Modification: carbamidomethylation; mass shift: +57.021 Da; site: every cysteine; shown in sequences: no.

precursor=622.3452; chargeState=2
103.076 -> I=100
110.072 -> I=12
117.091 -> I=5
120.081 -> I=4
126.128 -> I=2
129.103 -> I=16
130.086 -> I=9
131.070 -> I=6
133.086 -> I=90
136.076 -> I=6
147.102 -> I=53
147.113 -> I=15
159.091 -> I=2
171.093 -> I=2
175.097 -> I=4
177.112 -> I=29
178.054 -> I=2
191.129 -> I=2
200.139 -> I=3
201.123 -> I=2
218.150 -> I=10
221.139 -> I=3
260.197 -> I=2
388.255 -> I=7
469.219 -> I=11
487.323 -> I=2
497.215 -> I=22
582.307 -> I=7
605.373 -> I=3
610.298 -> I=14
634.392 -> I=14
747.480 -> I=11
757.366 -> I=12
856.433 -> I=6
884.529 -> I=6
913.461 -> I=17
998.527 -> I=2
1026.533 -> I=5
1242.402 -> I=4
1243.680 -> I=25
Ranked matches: {"[Gln->pyro-Glu]-QFTHIFVGLAK": "99%"}
Monoisotopic mass: 1242.6761 Da; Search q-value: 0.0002; Neutral mass: 1242.676 Da
What each peak is:
- immonium H, 110.07
- immonium F, 120.08
- y1-H2O, 129.10
- y1-NH3, 130.09
- y1, 147.11
- y2-H2O, 200.14
- y2-NH3, 201.12
- y2, 218.15
- y4, 388.26
- a4, 469.22
- y5, 487.32
- b4, 497.22
- a5, 582.31
- b5, 610.30
- y6, 634.39
- y7, 747.48
- b6, 757.37
- b7, 856.43
- y8, 884.53
- b8, 913.46
- b9, 1026.53
- precursor, 1243.68

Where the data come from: Protein cleavage by trypsin. The software merged each recognised isotope cluster into one peak at charge 1.